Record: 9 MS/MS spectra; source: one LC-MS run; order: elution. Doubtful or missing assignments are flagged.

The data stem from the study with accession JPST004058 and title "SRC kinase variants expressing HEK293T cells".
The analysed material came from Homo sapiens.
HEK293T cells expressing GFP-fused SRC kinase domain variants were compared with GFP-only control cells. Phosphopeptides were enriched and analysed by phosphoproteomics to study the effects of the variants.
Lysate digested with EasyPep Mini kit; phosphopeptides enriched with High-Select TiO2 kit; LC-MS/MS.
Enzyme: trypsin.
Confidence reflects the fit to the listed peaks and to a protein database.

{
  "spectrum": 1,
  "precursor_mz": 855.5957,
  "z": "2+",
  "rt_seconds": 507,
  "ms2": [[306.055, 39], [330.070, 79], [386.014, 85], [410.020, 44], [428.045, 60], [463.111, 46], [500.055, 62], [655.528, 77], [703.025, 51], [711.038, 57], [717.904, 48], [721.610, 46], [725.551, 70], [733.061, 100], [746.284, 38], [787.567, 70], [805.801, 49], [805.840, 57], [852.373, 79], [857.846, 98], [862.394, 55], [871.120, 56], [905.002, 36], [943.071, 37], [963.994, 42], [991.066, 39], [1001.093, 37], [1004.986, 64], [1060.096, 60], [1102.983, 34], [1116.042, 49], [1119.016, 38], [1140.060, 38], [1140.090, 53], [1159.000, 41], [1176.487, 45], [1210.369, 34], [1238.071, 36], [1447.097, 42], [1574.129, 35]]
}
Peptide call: not identified

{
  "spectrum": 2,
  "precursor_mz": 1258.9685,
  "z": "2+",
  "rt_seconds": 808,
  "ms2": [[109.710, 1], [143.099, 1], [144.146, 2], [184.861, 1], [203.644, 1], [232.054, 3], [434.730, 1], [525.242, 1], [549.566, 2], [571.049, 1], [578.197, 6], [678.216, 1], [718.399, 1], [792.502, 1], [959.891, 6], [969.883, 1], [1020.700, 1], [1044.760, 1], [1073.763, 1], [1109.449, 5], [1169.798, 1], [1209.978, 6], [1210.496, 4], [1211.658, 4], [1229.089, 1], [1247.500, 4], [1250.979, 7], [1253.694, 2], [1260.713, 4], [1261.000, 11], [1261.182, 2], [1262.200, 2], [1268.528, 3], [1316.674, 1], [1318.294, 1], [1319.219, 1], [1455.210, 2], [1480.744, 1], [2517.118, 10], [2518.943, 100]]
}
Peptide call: unknown

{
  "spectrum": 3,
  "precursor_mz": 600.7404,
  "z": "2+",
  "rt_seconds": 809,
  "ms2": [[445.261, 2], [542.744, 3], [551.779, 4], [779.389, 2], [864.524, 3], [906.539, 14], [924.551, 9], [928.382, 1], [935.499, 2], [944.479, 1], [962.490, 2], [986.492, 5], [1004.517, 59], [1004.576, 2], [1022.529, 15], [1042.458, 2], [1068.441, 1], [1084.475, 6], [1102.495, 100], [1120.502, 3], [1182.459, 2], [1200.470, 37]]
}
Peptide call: unidentified

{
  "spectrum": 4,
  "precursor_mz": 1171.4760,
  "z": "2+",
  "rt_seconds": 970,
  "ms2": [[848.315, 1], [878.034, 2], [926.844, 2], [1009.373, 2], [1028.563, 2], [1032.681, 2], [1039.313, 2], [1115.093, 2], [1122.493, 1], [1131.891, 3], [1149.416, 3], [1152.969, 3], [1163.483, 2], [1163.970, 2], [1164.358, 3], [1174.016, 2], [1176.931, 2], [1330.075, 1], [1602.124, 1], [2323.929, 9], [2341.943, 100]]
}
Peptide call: unassigned

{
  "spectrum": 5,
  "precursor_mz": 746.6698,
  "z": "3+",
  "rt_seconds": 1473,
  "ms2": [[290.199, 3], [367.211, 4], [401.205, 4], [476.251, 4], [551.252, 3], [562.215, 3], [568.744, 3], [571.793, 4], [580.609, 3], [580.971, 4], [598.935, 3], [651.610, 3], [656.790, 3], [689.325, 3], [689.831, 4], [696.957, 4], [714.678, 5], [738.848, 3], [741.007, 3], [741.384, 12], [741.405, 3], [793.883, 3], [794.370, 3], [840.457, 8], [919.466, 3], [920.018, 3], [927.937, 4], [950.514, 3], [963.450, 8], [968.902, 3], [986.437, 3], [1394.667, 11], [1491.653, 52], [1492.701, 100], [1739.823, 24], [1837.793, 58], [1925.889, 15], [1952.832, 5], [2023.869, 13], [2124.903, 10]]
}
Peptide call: none found

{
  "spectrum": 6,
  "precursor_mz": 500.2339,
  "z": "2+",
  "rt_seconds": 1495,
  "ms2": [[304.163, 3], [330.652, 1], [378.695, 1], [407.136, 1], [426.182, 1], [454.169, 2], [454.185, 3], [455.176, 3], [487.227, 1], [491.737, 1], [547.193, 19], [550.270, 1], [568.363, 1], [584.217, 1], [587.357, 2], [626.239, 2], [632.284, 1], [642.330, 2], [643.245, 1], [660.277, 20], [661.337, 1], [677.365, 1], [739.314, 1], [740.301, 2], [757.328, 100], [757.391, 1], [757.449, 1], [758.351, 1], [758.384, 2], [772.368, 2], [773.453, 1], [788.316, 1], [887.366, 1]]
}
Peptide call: LEPLY(ph)ER
Chance of being right: 90%
Formula: C42H67N10O16P
Calculated monoisotopic mass: 998.4474 Da
Bond coverage: 4 of 6
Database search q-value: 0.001
Peak assignments: 304.163 [y2], 547.193 [y3], 660.277 [y4], 757.328 [y5], 643.245 [y4-NH3], 739.314 [y5-H2O], 740.301 [y5-NH3]

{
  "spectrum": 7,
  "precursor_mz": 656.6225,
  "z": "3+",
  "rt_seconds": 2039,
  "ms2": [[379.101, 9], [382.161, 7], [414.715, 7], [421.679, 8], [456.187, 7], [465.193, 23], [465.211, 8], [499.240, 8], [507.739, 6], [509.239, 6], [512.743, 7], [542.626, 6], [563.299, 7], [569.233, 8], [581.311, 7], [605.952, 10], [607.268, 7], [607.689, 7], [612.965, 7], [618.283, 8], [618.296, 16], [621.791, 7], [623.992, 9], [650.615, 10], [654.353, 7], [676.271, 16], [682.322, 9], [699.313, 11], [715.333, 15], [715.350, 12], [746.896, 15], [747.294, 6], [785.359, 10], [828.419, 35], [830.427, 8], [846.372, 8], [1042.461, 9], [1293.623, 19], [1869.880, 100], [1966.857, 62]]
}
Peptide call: none found

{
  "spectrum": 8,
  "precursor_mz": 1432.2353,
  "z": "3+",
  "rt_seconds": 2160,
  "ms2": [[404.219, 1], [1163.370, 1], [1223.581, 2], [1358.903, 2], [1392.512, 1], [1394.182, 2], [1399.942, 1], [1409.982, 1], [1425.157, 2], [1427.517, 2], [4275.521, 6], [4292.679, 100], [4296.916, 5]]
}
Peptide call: unknown

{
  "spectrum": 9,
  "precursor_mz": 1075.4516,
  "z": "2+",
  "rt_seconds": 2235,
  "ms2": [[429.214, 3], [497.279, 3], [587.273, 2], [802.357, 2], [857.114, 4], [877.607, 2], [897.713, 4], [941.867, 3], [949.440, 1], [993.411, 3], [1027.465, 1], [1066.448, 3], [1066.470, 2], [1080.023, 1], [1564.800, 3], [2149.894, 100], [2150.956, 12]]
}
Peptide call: not identified